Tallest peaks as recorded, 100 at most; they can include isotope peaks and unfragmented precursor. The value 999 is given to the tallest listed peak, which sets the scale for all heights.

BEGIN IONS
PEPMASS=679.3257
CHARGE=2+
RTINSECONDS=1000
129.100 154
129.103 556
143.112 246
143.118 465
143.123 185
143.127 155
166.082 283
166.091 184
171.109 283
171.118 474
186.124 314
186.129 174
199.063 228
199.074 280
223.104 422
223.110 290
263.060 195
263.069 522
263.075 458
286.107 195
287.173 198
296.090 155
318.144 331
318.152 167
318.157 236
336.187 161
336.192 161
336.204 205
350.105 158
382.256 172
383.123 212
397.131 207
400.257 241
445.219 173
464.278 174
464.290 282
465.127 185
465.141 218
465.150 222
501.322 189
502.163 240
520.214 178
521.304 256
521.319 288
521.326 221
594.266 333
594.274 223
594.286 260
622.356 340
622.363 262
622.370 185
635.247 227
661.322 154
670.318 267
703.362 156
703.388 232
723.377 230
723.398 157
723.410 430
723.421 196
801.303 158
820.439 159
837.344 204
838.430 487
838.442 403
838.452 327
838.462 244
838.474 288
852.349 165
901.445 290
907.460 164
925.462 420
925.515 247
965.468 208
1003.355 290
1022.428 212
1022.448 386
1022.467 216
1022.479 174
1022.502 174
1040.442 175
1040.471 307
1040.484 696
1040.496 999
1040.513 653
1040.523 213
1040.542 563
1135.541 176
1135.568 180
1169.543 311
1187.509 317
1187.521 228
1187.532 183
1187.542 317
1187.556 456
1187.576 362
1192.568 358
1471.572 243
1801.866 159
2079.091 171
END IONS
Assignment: AVM(ox)DSDTTGKLGF
Confidence: confident
Modifications: oxidation on M3; Elemental formula: C57H92N14O22S; Theoretical neutral mass: 1356.6231 Da; Mass error: +10.1 ppm; Bonds covered: 11 of 12; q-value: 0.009; Source protein: Calpain small subunit 1 (CAPNS1, P04632); Taxon: Homo sapiens
Peak identities: a2+ 143.118 | y1+ 166.082 | b2+ 171.109 | y2+ 223.110 | internal TGK 287.173 | b3+ 318.152 | y3+ 336.192 | internal M(ox)DS 350.105 | internal TGKL 400.257 | y4+ 464.290 | internal M(ox)DSD 465.127 | b5+ 520.214 | y5+ 521.304 | y11++ 594.266 | y6+ 622.356 | b6+ 635.247 | parent-H2O++ 670.318 | y7+ 723.398 | y8-H2O+ 820.439 | b8+ 837.344 | y8+ 838.430 | y9-H2O+ 907.460 | y9+ 925.462 | b10+ 1022.448 | y10-H2O+ 1022.479 | y10+ 1040.484 | b11+ 1135.541 | y11-H2O+ 1169.543 | y11+ 1187.521 | b12+ 1192.568

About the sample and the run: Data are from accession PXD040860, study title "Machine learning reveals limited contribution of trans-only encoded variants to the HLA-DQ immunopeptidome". Organism of origin: Homo sapiens. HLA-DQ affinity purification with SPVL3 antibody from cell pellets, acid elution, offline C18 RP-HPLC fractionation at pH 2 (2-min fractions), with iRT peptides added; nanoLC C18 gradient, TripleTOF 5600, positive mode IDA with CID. Sample conditions: run type: fraction series; strain: IHW09063; material: HLA-homozygous B lymphoblastoid cells; medium: RPMI with 15% fetal bovine serum and sodium pyruvate; extract: HLA-DQ-bound peptides (SPVL3 antibody affinity eluate); fraction: RP-HPLC fraction 20. Digestion protocol: none (no protease). Mass spectrometer: TripleTOF 5600.